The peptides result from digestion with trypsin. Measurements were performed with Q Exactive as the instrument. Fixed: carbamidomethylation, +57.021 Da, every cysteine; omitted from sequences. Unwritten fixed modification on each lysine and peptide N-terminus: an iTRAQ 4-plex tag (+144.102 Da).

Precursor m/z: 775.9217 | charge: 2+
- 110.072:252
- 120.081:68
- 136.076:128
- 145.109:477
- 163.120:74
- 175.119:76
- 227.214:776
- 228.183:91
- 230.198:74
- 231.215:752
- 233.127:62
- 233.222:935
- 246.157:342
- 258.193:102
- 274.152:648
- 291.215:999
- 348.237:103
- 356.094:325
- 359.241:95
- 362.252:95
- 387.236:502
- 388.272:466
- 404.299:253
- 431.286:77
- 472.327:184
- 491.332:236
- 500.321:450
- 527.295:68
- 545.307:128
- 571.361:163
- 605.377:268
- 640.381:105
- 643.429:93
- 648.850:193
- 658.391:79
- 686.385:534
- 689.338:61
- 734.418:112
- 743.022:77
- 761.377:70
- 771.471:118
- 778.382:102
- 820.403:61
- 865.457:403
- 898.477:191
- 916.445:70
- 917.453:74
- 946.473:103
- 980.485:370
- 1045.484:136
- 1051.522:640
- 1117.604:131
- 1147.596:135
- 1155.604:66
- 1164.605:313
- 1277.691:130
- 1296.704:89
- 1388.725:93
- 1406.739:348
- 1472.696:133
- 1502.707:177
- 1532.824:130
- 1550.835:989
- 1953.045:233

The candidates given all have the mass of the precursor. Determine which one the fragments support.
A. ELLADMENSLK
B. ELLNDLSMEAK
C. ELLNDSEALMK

(A)
Matched fragment ions of the b and y series: 16 for A, 8 for B and 7 for C.

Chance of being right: 0.99
Fragment annotation: 145.11 intact tag; 246.16 a1; 274.15 b1; 291.22 y1; 359.24 a2; 387.24 b2; 404.30 y2; 472.33 a3; 491.33 y3; 500.32 b3; 571.36 b4; 605.38 y4; 658.39 a5; 686.39 b5; 734.42 y5; 865.46 y6; 946.47 b7; 980.49 y7; 1051.52 y8; 1164.61 y9; 1277.69 y10; 1550.84 precursor